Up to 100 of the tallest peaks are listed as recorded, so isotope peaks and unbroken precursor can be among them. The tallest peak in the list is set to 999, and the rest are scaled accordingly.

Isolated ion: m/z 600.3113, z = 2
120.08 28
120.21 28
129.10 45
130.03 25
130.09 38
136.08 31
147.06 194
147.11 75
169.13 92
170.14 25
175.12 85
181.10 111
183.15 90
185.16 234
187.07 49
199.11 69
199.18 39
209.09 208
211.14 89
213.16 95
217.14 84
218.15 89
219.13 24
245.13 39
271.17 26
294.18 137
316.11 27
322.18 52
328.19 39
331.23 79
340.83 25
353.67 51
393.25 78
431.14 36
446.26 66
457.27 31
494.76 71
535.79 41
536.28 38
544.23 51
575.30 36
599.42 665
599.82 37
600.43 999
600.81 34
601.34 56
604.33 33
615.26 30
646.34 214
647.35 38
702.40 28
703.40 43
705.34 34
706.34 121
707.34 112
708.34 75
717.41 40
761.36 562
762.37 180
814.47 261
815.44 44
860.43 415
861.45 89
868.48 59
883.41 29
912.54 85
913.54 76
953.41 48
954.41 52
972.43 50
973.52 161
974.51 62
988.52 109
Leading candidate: EPIVDAEDLAK
Confidence: 99%
Calculated monoisotopic mass: 1198.6081 Da
Precursor mass error: -0.1 ppm
Intensity explained: 40%
Backbone bonds with an ion: 10 of 10
Measured neutral mass: 1198.608 Da
Order taken from the database: none
Peak assignments:
y1-18 129.10
y1-17 130.09
y1 147.11
int(PI-28) 183.15
int(IV-28) 185.16
int(DA) 187.07
a2 199.11
b2-18 209.09
int(PI) 211.14
int(IV) 213.16
y2 218.15
int(DAE) 316.11
b3-18 322.18
y3 331.23
int(DAED) 431.14
y4 446.26
y10^2+ 535.79
y5 575.30
y6 646.34
y6 M+1 647.35
y7 761.36
y7 M+1 762.37
y8 860.43
y9 973.52
y9 M+1 974.51

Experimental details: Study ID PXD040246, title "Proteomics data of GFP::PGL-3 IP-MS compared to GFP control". The sample comes from Caenorhabditis elegans. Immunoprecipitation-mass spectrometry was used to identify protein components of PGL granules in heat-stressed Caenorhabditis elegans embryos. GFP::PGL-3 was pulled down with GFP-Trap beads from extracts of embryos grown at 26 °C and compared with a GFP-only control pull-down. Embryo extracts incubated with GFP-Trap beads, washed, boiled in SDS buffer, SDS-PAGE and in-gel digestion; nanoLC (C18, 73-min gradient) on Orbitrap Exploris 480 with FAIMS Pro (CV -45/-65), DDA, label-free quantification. Sample details: material: embryos; treatment: heat stress (26 °C); extract: GFP-Trap immunoprecipitation. Proteins were digested with trypsin. Note that the data were acquired on Orbitrap Exploris 480 with HCD fragmentation.